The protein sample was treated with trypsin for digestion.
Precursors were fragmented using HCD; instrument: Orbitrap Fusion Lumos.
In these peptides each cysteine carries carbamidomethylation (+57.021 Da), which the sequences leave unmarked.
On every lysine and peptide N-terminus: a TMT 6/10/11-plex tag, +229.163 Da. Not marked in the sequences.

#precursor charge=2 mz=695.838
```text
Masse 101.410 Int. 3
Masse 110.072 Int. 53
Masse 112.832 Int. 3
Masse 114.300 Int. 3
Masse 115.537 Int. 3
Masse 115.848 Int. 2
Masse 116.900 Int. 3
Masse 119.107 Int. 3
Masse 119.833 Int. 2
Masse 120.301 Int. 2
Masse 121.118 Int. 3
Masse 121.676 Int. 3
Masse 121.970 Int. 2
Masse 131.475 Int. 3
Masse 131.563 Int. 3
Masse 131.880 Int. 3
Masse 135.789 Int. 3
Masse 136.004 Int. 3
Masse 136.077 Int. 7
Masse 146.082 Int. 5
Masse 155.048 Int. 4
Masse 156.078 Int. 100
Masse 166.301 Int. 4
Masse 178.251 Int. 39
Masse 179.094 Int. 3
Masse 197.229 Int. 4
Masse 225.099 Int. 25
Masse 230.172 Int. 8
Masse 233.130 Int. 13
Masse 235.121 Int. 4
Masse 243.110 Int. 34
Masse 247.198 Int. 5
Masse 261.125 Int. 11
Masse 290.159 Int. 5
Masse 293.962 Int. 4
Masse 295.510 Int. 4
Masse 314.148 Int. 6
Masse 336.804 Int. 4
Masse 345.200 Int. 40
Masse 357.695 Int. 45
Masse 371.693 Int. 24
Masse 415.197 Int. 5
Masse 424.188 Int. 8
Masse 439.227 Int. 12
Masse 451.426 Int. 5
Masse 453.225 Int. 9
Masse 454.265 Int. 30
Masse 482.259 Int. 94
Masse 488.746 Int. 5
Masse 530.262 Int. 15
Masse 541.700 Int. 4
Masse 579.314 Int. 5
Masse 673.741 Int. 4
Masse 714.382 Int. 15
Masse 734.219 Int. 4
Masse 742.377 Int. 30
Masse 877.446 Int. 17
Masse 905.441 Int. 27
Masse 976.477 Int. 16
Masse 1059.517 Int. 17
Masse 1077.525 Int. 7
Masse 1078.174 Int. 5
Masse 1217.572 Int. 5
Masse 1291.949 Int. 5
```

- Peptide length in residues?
  10 residues in total.

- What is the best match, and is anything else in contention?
  DHPYYATASH
Estimated confidence: 99%

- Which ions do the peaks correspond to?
  110.072 is imm. H | 136.077 is imm. Y | 156.078 is y1 | 225.099 is y2-H2O | 230.172 is whole tag | 233.130 is internal PY-CO | 235.121 is internal HP | 243.110 is y2 | 261.125 is internal PY | 314.148 is y3 | 345.200 is b1 | 415.197 is y4 | 424.188 is internal PYY | 453.225 is b5²⁺ | 454.265 is a2 | 482.259 is b2 | 488.746 is b6²⁺ | 530.262 is b7-H2O²⁺ | 579.314 is b3 | 714.382 is a4 | 742.377 is b4 | 877.446 is a5 | 905.441 is b5 | 976.477 is b6 | 1059.517 is b7-H2O | 1077.525 is b7

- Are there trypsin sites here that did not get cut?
  None were missed.

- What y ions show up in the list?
  y1, y2, y3 and y4.